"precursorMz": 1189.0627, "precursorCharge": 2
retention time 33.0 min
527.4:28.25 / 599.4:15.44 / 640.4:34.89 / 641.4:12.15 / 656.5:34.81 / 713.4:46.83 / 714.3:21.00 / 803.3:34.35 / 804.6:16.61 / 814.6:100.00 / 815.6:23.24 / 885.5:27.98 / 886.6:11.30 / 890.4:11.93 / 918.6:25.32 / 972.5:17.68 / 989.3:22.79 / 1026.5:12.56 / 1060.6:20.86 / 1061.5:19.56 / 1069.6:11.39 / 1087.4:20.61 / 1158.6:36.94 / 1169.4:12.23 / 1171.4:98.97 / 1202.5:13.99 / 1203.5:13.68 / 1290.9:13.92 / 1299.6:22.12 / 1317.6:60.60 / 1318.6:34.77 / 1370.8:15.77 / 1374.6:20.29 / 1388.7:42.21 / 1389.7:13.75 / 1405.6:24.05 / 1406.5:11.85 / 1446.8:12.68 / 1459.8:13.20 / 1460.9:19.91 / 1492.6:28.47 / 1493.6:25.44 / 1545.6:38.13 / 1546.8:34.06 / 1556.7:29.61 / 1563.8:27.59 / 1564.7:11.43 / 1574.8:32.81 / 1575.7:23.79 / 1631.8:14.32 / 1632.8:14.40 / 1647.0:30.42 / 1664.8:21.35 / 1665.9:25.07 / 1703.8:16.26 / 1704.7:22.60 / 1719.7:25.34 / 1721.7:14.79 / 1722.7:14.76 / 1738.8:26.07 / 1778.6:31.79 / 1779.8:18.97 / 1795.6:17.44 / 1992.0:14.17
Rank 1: [+57.0215]-VAVEALYDAADDDSATGGPDLVR (75%)
Fragment assignments:
527.4:28.25 [b5] / 599.4:15.44 [y5] / 640.4:34.89 [b6] / 641.4:12.15 [b6 isotope] / 656.5:34.81 [y6] / 713.4:46.83 [y7] / 714.3:21.00 [y7 isotope] / 803.3:34.35 [b7] / 804.6:16.61 [?] / 814.6:100.00 [y8] / 815.6:23.24 [y8 isotope] / 885.5:27.98 [y9] / 886.6:11.30 [y9 isotope] / 890.4:11.93 [a8] / 918.6:25.32 [b8] / 972.5:17.68 [y10] / 989.3:22.79 [?] / 1026.5:12.56 [?] / 1060.6:20.86 [b10] / 1061.5:19.56 [?] / 1069.6:11.39 [y11-H2O] / 1087.4:20.61 [y11] / 1158.6:36.94 [?] / 1169.4:12.23 [?] / 1171.4:98.97 [?] / 1202.5:13.99 [y12] / 1203.5:13.68 [?] / 1290.9:13.92 [b12] / 1299.6:22.12 [y13-H2O] / 1317.6:60.60 [y13] / 1318.6:34.77 [y13 isotope] / 1370.8:15.77 [y14-H2O] / 1374.6:20.29 [?] / 1388.7:42.21 [y14] / 1389.7:13.75 [y14 isotope] / 1405.6:24.05 [b13] / 1406.5:11.85 [b13 isotope] / 1446.8:12.68 [?] / 1459.8:13.20 [y15] / 1460.9:19.91 [?] / 1492.6:28.47 [b14] / 1493.6:25.44 [b14 isotope] / 1545.6:38.13 [b15-H2O] / 1546.8:34.06 [b15-H2O isotope] / 1556.7:29.61 [y16-H2O] / 1563.8:27.59 [b15] / 1564.7:11.43 [b15 isotope] / 1574.8:32.81 [y16] / 1575.7:23.79 [y16 isotope] / 1631.8:14.32 [?] / 1632.8:14.40 [?] / 1647.0:30.42 [?] / 1664.8:21.35 [b16] / 1665.9:25.07 [b16 isotope] / 1703.8:16.26 [b17-H2O] / 1704.7:22.60 [?] / 1719.7:25.34 [y17-H2O] / 1721.7:14.79 [b17] / 1722.7:14.76 [b17 isotope] / 1738.8:26.07 [?] / 1778.6:31.79 [b18] / 1779.8:18.97 [b18 isotope] / 1795.6:17.44 [?] / 1992.0:14.17 [?]

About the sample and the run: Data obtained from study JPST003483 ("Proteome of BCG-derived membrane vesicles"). The material is from Mycobacterium tuberculosis variant bovis BCG. Vesicle proteins (10 µg) separated by 12% SDS-PAGE, Coomassie stained, 4 gel pieces per lane excised, reduced, alkylated, trypsin in-gel digested; nanoLC-MS/MS on Orbitrap Velos Pro with Advance UHPLC. Protease: trypsin. Source instrument: LTQ Orbitrap Velos Pro. Fragment m/z values are accurate only to about 0.5.